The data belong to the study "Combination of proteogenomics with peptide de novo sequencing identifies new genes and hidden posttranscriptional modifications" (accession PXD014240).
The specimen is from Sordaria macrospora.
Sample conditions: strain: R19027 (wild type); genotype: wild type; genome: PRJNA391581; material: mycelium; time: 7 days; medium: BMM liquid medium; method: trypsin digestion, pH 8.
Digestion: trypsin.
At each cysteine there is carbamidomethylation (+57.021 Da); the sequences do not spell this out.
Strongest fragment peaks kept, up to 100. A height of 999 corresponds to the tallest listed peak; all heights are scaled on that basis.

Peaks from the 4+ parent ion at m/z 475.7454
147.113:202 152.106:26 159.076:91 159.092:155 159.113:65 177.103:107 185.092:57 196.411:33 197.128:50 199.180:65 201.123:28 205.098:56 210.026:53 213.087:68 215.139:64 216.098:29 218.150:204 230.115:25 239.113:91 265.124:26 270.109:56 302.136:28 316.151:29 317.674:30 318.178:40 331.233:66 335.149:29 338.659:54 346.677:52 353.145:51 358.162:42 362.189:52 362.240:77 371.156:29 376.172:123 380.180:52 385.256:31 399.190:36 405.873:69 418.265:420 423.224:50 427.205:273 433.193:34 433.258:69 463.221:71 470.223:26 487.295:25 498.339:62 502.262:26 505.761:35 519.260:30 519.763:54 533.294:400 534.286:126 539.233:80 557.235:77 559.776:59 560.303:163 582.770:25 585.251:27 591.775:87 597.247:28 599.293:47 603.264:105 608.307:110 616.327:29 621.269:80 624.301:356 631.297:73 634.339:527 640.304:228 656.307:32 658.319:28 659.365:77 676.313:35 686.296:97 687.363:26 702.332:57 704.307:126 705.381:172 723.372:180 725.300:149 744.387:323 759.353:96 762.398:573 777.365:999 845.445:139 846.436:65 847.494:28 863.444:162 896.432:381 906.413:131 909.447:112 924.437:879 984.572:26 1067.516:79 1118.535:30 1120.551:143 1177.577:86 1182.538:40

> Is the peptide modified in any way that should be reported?
Yes, it bears deamidation on N15.

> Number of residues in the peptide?
It contains 19 residues.

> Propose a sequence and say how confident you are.
THHGTSVGFLTGATN[+0.9840]SLAK (0.99)

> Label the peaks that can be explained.
147.113 y1; 218.150 y2; 331.233 y3; 418.265 y4; 533.294 y5; 634.339 y6; 317.674 y6^2; 705.381 y7; 762.398 y8; 863.444 y9; 239.113 b2; 376.172 b3; 433.193 b4; 621.269 b6; 777.365 b8; 924.437 b9; 519.260 b10^2; 201.123 y2-17; 616.327 y6-18; 687.363 y7-18; 744.387 y8-18; 845.445 y9-18; 423.224 y9-18^2; 358.162 b3-18; 603.264 b6-18; 302.136 b6-18^2; 702.332 b7-18; 759.353 b8-18; 380.180 b8-18^2; 906.413 b9-18; 1120.551 b11-18; 1177.577 b12-18; 896.432 a9; 159.076 GT internal; 177.103 GF-28 internal; 197.128 LT-18 internal; 205.098 GF internal; 215.139 LT internal; 230.115 TGA internal; 316.151 N[+0.9840]SL internal; 318.178 GFL internal

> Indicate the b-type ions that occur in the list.
b2, b3, b4, b6, b8, b9 and b10.

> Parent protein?
Amidohydrolase-related domain-containing protein (SMACR_09539, A0A8S9A0V4), residues 689 to 707.

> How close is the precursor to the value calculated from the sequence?
Using the theoretical m/z of 475.7444, one obtains an error of +2.0 ppm.